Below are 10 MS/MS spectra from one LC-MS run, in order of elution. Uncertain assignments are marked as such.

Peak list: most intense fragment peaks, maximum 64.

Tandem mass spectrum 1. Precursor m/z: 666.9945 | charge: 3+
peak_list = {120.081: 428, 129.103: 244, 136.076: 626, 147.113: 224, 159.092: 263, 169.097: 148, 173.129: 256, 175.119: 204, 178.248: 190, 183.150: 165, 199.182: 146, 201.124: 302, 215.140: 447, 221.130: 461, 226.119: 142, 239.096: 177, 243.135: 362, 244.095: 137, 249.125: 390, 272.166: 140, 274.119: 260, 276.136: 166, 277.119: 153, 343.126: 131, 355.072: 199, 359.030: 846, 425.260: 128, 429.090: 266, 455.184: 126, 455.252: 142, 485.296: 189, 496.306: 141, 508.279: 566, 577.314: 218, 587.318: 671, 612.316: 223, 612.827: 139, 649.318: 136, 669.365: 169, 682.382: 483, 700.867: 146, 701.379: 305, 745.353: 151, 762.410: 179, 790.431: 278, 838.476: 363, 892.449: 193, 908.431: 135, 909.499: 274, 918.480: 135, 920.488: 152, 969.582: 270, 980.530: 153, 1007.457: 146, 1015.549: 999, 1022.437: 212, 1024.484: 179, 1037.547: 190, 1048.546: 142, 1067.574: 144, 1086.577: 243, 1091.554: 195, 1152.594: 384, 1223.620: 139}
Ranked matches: {"IEEQFEAN[+0.9840]GAAGVWAHIR": "90%"}
Fragment annotation: 175.119 [y(1)], 425.260 [y(3)], 496.306 [y(4)], 682.382 [y(5)], 838.476 [y(7)], 909.499 [y(8)], 455.252 [y(8)(2+)], 980.530 [y(9)], 1037.547 [y(10)], 1152.594 [y(11)], 1223.620 [y(12)], 612.316 [y(12)(2+)], 243.135 [b(2)], 215.140 [a(2)], 120.081 [immonium F], 159.092 [immonium W]

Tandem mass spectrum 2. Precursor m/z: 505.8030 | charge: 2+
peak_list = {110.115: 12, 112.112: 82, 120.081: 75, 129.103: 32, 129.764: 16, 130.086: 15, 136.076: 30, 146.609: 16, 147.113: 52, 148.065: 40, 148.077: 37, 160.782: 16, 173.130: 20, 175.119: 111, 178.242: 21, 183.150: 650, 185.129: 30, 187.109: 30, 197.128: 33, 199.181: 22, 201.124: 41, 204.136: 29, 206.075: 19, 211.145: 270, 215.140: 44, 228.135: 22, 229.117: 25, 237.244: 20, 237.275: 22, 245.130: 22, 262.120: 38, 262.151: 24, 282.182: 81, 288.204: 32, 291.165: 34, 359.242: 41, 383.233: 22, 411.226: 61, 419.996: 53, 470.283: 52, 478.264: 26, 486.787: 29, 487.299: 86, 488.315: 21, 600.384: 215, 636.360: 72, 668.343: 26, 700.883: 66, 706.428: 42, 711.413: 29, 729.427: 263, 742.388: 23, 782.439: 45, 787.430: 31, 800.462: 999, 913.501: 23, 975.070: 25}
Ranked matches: {"[+26.0157]-ALAELQALR": "85%"}
Fragment annotation: 175.119 [y(1)], 288.204 [y(2)], 359.242 [y(3)], 487.299 [y(4)], 600.384 [y(5)], 729.427 [y(6)], 800.462 [y(7)], 211.145 [b(2)], 282.182 [b(3)], 411.226 [b(4)], 711.413 [y(6)-18], 183.150 [a(2)], 185.129 [int LA]

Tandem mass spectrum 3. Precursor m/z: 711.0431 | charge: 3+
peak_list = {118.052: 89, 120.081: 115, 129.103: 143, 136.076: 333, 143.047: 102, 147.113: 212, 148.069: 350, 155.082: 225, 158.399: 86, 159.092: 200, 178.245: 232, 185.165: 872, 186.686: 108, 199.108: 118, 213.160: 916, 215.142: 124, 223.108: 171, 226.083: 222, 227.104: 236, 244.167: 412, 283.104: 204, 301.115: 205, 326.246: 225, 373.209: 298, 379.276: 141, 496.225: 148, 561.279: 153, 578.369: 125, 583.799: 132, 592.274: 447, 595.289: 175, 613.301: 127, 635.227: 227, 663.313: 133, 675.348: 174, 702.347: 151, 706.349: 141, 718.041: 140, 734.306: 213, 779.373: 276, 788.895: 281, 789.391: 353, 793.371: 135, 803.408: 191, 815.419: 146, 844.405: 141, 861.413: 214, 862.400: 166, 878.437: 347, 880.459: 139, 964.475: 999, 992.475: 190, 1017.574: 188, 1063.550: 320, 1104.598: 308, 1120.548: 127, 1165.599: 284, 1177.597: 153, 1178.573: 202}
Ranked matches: {"VILVEPEWTVPDEHLPEK via the M+1 peak": "90%"}
Fragment annotation: 147.113 [y(1)], 373.209 [y(3)], 964.475 [y(8)], 1063.550 [y(9)], 788.895 [y(13)(2+)], 213.160 [b(2)], 326.246 [b(3)], 129.103 [y(1)-18], 844.405 [y(14)-18(2+)], 185.165 [a(2)], 592.274 [int PDEHL], 613.301 [int PEWTV], 159.092 [immonium W], 789.391 [y(13)(2+) 13C]

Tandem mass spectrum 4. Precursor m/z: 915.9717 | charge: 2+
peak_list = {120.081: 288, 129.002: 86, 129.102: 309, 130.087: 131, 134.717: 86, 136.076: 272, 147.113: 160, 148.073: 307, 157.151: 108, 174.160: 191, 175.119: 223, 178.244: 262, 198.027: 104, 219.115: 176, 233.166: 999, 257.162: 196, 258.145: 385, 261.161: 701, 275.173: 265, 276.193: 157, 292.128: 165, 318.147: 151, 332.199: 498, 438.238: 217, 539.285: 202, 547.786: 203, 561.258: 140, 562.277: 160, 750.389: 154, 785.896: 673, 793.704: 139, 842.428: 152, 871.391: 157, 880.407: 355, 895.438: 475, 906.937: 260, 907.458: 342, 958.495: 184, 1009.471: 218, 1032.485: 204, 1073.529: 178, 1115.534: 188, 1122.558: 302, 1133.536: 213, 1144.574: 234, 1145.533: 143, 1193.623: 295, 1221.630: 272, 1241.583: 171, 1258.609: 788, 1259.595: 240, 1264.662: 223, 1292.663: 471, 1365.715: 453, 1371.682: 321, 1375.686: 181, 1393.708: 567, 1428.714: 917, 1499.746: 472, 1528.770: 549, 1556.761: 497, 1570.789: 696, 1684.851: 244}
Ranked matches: {"FLAAGLNADNLVATYQK with a sodium ion in place of a proton (+21.982 Da) (unlocalised)": "90%"}
Fragment annotation: 147.113 [y(1)], 275.173 [y(2)], 438.238 [y(3)], 539.285 [y(4)], 1073.529 [y(9)], 1144.574 [y(10)], 1258.609 [y(11)], 1371.682 [y(12)], 1428.714 [y(13)], 1499.746 [y(14)], 750.389 [y(14)(2+)], 1570.789 [y(15)], 785.896 [y(15)(2+)], 842.428 [y(16)(2+)], 261.161 [b(2)], 332.199 [b(3)], 895.438 [b(9)], 1009.471 [b(10)], 1122.558 [b(11)], 1221.630 [b(12)], 1292.663 [b(13)], 1393.708 [b(14)], 1556.761 [b(15)], 1684.851 [b(16)], 129.102 [y(1)-18], 130.087 [y(1)-17], 257.162 [y(2)-18], 258.145 [y(2)-17], 1241.583 [y(11)-17], 1375.686 [b(14)-18], 233.166 [a(2)], 1264.662 [a(13)], 1365.715 [a(14)], 907.458 [parent-17(2+)], 292.128 [int YQ], 120.081 [immonium F], 136.076 [immonium Y]

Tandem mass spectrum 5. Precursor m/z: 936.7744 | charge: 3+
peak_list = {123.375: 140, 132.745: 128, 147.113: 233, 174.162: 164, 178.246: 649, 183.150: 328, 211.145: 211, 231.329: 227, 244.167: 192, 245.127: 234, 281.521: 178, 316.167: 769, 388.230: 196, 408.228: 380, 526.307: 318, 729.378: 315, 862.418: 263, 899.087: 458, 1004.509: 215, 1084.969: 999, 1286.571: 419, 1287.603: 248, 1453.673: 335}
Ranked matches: {"LPPFAIPC[+57.0215]TLDESEDDKDNIEFGGK via the M+1 peak": "90%"}
Fragment annotation: 147.113 [y(1)], 408.228 [y(4)], 1453.673 [y(13)], 1084.969 [y(19)(2+)], 211.145 [b(2)], 526.307 [b(5)], 183.150 [a(2)], 316.167 [int PFA]

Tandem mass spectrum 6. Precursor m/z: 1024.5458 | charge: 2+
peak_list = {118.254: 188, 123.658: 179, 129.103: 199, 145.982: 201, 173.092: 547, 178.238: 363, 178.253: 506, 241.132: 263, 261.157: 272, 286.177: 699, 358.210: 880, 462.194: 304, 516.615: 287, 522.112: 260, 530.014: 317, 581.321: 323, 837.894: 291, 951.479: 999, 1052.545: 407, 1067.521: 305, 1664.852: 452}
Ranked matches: {"TALVN[+0.9840]GVQVLTPWYFPNK": "65%"}
Fragment annotation: 261.157 [y(2)], 358.210 [y(3)], 951.479 [y(7)], 173.092 [b(2)], 286.177 [b(3)], 129.103 [y(1)-18]

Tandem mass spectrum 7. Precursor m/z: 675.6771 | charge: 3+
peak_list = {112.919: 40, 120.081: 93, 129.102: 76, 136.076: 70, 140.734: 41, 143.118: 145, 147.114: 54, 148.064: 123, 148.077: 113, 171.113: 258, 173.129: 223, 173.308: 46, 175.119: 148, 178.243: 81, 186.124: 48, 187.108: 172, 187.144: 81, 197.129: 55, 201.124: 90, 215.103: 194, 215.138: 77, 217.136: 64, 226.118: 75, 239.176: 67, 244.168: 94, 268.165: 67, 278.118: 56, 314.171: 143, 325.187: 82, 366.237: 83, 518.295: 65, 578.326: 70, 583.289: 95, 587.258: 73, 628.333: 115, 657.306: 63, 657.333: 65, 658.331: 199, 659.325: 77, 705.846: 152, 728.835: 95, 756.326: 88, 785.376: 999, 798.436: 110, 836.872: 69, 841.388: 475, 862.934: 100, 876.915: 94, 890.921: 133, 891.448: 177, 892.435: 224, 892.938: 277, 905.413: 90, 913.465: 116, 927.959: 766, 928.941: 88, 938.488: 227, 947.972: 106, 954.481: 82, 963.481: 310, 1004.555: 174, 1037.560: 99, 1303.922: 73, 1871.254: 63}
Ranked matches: {"VAATLPSDEELRDFDVLI + a sodium ion in place of a proton (+21.982 Da) (site open)": "40%"}
Fragment annotation: 628.333 [y(5)], 785.376 [y(13)(2+)], 892.435 [y(15)(2+)], 927.959 [y(16)(2+)], 963.481 [y(17)(2+)], 171.113 [b(2)], 841.388 [b(15)(2+)], 890.921 [b(16)(2+)], 954.481 [y(17)-18(2+)], 325.187 [b(4)-18], 143.118 [a(2)], 187.144 [int TL-28], 197.129 [int TL-18], 215.138 [int TL], 120.081 [immonium F], 892.938 [y(15)(2+) 13C]

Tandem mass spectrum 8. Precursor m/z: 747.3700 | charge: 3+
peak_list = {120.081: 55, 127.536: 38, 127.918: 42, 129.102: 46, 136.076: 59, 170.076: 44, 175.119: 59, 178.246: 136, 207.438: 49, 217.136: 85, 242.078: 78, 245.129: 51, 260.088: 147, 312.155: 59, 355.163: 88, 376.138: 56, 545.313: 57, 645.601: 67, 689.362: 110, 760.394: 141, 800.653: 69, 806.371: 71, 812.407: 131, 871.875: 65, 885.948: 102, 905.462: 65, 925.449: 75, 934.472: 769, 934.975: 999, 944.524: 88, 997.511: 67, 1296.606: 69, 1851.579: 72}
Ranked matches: {"DGSIPFWIVSGDAIASGEQLR and a sodium ion in place of a proton (+21.982 Da), position not fixed by the fragments": "40%"}
Fragment annotation: 175.119 [y(1)], 545.313 [y(4)], 689.362 [y(6)], 760.394 [y(7)], 944.524 [y(9)], 812.407 [y(15)(2+)], 885.948 [y(16)(2+)], 934.472 [y(17)(2+)], 260.088 [b(3)], 1296.606 [b(12)], 925.449 [y(17)-18(2+)], 242.078 [b(3)-18], 355.163 [b(4)-18], 997.511 [b(9)-18], 217.136 [int PF-28], 245.129 [int PF], 120.081 [immonium F], 934.975 [y(17)(2+) 13C]

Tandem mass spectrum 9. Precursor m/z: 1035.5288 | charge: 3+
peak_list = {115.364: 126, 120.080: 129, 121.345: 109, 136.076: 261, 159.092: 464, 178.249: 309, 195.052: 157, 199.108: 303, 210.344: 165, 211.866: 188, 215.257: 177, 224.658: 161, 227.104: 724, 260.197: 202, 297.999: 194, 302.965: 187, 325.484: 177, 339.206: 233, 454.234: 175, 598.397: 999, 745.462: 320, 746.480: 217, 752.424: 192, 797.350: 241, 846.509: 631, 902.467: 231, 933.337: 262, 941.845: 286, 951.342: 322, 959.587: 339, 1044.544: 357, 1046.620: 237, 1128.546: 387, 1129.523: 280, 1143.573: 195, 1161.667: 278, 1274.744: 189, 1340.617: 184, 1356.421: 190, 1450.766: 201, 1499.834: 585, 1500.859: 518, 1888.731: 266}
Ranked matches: {"TGFN[+0.9840]GPPGITNAWYQPELNSITFPAGILK": "75%", "TGFNGPPGITN[+0.9840]AWYQPELNSITFPAGILK": "10%"}
Fragment annotation for the first candidate: 260.197 [y(2)], 598.397 [y(6)], 745.462 [y(7)], 846.509 [y(8)], 959.587 [y(9)], 1046.620 [y(10)], 1499.834 [y(14)], 1128.546 [b(12)], 120.080 [immonium F], 136.076 [immonium Y], 159.092 [immonium W]

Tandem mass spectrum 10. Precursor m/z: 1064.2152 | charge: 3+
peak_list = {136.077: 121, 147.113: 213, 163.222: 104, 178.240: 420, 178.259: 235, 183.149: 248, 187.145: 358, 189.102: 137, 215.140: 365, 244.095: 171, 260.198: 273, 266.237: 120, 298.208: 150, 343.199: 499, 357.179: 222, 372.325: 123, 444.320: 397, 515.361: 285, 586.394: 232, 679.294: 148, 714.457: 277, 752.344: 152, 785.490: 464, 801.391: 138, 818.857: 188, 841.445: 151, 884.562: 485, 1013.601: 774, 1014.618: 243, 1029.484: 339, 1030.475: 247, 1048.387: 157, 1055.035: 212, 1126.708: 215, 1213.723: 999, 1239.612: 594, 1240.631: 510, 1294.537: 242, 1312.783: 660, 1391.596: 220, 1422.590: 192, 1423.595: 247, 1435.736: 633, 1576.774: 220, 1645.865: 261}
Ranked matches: {"TIQPGTLC[+57.0215]M[+15.9949]DSSTIDQIVSLEVAQAAALLK via the M+1 peak": "40%", "TIQP[+15.9949]GTLC[+57.0215]MDSSTIDQIVSLEVAQAAALLK via the M+1 peak": "35%", "TIQPGTLC[+57.0215]M[+15.9949]DSSTIDQ[+0.9840]IVSLEVAQAAALLK": "15%"}
Fragment annotation for the first candidate: 147.113 [y(1)], 260.198 [y(2)], 187.145 [y(3)(2+)], 444.320 [y(4)], 515.361 [y(5)], 586.394 [y(6)], 714.457 [y(7)], 785.490 [y(8)], 884.562 [y(9)], 1013.601 [y(10)], 1213.723 [y(12)], 1312.783 [y(13)], 215.140 [b(2)], 343.199 [b(3)], 1391.596 [b(13)-17], 244.095 [int DQ], 357.179 [int IDQ]

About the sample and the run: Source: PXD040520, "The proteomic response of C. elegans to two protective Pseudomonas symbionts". The sample was obtained from Caenorhabditis elegans. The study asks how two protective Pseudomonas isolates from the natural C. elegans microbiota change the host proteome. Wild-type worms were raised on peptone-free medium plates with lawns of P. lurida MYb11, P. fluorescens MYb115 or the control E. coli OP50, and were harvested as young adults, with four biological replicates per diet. Sample conditions: material: whole body; genotype: wild type; treatment: Escherichia coli OP50 (control); time: 12 h post L4 (young adult); medium: peptone-free medium plates. Proteins were cut into peptides with trypsin. How were the spectra acquired? On Orbitrap Fusion Lumos, using HCD.